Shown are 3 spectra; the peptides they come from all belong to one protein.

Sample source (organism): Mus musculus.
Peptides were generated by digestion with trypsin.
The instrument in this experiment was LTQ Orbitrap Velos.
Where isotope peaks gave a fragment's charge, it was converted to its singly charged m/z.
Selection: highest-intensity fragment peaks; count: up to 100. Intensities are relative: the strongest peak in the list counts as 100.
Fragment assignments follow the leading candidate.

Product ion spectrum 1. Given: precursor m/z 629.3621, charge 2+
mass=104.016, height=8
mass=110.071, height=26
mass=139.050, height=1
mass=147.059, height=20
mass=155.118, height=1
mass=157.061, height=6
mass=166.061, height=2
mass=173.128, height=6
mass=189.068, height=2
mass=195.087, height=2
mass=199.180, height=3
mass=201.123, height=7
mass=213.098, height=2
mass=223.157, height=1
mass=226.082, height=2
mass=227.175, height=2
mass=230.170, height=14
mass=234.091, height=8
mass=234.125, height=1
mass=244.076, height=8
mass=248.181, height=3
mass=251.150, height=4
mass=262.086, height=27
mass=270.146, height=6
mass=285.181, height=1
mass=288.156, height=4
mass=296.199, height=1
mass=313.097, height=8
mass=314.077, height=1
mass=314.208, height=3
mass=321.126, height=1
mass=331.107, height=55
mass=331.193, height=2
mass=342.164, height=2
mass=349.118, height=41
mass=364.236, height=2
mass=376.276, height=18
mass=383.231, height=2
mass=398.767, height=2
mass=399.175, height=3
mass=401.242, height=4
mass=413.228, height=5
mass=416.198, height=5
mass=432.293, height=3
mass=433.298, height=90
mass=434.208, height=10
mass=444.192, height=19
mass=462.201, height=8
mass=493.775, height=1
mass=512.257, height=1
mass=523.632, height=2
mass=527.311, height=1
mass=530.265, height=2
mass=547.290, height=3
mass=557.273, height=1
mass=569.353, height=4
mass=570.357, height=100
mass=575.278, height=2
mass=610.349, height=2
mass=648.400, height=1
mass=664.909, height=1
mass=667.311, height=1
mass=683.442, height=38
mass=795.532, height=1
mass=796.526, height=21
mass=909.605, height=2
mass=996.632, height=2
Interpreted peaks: y1 +K[+229.1629] at 376.276; y2 +G at 433.298; y3 +H at 570.357; y4 +L at 683.442; y5 +L at 796.526; y5(2+) at 398.767; y6 +I at 909.605; y7 +S at 996.632; b2 +C[+71.0371]S at 262.086; b3 +S at 349.118; b4 +I at 462.201; b2-H2O at 244.076; b3-H2O at 331.107; b4-H2O at 444.192; b5-H2O at 557.273; a1 at 147.059; a2 at 234.091; a3 at 321.126; a4 at 434.208; internal SI-CO at 173.128; internal HG at 195.087; internal IL-CO at 199.180; internal SI at 201.123; internal LH-CO at 223.157; internal IL at 227.175; internal LH at 251.150; internal SSI-H2O at 270.146; internal SSI at 288.156; internal SIL-H2O at 296.199; internal SIL at 314.208; internal LLH at 364.236; internal SSIL at 401.242; Imm-H at 110.071; whole tag at 230.170
First choice: C[+71.0371]SSILLHGK[+229.1629] (secure, 99%)

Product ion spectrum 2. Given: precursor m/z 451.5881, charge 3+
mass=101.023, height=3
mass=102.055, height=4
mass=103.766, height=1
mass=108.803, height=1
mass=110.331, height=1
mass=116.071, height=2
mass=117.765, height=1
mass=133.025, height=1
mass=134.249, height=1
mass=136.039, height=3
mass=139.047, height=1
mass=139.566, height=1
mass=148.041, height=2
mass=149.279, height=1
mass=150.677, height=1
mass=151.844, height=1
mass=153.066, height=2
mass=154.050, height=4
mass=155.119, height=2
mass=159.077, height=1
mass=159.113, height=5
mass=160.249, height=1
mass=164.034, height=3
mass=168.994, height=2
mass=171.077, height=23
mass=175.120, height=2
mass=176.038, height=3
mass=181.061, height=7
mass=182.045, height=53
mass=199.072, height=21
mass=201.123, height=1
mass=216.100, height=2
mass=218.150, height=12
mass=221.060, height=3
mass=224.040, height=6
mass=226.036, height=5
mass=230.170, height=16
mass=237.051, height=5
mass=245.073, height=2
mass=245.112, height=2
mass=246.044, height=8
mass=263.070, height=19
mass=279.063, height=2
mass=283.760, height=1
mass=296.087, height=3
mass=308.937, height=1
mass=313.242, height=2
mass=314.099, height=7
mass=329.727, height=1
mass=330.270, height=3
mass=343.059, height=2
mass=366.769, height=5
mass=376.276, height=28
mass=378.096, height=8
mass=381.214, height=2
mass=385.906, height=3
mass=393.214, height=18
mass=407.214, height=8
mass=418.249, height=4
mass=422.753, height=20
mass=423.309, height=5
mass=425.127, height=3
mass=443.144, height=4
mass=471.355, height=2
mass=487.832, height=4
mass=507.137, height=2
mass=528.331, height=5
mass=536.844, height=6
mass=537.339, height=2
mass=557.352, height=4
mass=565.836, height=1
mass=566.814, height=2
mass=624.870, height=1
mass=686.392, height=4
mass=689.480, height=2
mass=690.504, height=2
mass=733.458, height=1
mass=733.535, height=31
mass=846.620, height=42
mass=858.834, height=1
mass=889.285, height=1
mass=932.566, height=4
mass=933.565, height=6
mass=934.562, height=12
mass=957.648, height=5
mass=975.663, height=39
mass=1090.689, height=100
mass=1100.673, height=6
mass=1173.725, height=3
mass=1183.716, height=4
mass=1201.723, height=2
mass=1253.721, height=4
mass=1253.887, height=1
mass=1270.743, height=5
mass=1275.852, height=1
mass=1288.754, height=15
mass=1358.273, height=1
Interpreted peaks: y1 +K[+229.1629] at 376.276; y2 +K[+229.1629] at 733.535; y3 +L at 846.620; y4 +E at 975.663; y5 +D at 1090.689; b2 +DM[+15.9949] at 263.070; b3 +D at 378.096; b4 +E at 507.137; y4-H2O at 957.648; y5-H2O(2+) at 536.844; y5-NH3(2+) at 537.339; y6-CH4SO at 1173.725; b2-CH4SO at 199.072; b3-CH4SO at 314.099; b4-CH4SO at 443.144; Imm-E at 102.055; whole tag at 230.170
First choice: DM[+15.9949]DELK[+229.1629]K[+229.1629] (probable, 95%)

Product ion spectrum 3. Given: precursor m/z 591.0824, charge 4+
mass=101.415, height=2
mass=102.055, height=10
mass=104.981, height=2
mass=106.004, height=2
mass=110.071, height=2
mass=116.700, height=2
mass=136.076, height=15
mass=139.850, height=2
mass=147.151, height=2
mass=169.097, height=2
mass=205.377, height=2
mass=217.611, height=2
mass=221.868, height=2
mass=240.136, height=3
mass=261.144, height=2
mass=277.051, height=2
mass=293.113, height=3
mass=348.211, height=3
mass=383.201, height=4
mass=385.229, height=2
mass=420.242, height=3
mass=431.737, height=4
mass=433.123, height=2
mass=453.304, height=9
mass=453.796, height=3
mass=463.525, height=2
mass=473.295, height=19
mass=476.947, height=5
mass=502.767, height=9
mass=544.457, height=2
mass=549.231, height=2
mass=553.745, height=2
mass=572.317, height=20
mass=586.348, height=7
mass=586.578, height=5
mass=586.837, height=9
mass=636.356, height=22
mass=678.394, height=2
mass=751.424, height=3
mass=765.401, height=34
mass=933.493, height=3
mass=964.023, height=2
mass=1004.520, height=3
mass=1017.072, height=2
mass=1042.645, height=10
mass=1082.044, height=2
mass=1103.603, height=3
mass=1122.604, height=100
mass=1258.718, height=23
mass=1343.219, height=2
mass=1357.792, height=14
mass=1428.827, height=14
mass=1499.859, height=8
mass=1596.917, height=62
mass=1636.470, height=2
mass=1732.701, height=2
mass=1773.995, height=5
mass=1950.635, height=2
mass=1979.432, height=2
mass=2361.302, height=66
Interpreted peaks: y5 at 1042.645; y6(2+) +E at 586.348; y7 +S at 1258.718; y7(3+) at 420.242; y8 +V at 1357.792; y9 +A at 1428.827; y9(3+) at 476.947; y10 +A at 1499.859; y11 +P at 1596.917; b2 +DK[+229.1629] at 473.295; b3 +Y at 636.356; b4 +E at 765.401; b4(2+) at 383.201; b5(2+) +P at 431.737; b6 +A at 933.493; b7 +A at 1004.520; b7(2+) at 502.767; b8 +V at 1103.603; p-H2O(4+) at 586.578; p at 2361.302; internal PA at 169.097; internal PAA at 240.136; internal YE at 293.113; Imm-E at 102.055; Imm-H at 110.071; Imm-Y at 136.076
First choice: DK[+229.1629]YEPAAVSEHGDK[+229.1629]K[+229.1629] (secure, 99%)

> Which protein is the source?
Sodium/potassium-transporting ATPase subunit alpha-1 (Atp1a1, Q8VDN2).

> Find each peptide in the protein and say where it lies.
DKYEPAAVSEHGDKK (8-22), DMDELKK (31-37), CSSILLHGK (518-526).

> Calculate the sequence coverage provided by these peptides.
31 of 1023 amino acid residues (3%).